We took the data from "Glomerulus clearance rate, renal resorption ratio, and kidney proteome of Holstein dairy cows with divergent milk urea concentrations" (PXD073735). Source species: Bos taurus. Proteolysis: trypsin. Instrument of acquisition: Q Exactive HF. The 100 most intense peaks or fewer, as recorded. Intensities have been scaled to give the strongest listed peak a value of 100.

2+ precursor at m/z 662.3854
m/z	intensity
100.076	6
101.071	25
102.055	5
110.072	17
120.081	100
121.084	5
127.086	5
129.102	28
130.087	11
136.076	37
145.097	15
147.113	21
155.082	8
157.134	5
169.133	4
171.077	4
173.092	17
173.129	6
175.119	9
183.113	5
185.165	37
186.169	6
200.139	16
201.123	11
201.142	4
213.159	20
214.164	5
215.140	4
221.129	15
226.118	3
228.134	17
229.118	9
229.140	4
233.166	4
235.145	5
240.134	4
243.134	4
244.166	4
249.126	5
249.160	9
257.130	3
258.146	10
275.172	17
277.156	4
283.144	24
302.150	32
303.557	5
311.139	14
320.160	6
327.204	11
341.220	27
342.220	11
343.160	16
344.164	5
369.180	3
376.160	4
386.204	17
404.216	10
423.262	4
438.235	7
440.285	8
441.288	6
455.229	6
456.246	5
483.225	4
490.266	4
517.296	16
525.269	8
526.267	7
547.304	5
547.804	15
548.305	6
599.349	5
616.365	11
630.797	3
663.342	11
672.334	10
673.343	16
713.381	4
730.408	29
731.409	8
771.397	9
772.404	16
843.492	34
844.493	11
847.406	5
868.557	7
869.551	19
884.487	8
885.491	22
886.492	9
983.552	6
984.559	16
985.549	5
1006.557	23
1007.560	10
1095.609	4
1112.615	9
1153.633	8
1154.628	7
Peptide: IVQVIVFSYGAK - near certain, 99%
Formula: C64H102N14O16 | Bond coverage: 9 of 11 | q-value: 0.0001 | Source protein: Long-chain-fatty-acid--CoA ligase (ACSL5, A0AAA9U1A1) | Location: 347-358 | Organism: Bos taurus | Precursor neutral mass: 1322.756 Da | Residues whose order the peaks leave open: I1-V2, G10-A11
Annotated peaks: [(147.11, "y(1)+ +K"), (275.17, "y(3)+ +GA"), (438.24, "y(4)+ +Y"), (525.27, "y(5)+ +S"), (672.33, "y(6)+ +F"), (771.40, "y(7)+ +V"), (386.20, "y(7)++"), (884.49, "y(8)+ +I"), (983.55, "y(9)+ +V"), (213.16, "b(2)+ +IV"), (341.22, "b(3)+ +Q"), (440.29, "b(4)+ +V"), (129.10, "y(1)-H2O+"), (130.09, "y(1)-NH3+"), (200.14, "y(2)-H2O+"), (201.12, "y(2)-NH3+"), (258.15, "y(3)-NH3+"), (547.30, "y(10)-H2O++"), (547.80, "y(10)-NH3++"), (423.26, "b(4)-NH3+"), (185.17, "a(2)+"), (327.20, "internal VQV"), (101.07, "immonium Q"), (120.08, "immonium F"), (136.08, "immonium Y"), (121.08, "immonium F isotope"), (186.17, "a(2)+ isotope"), (201.14, "y(2)-H2O+ isotope"), (214.16, "b(2)+ isotope"), (342.22, "b(3)+ isotope"), (548.31, "y(10)-NH3++ isotope")]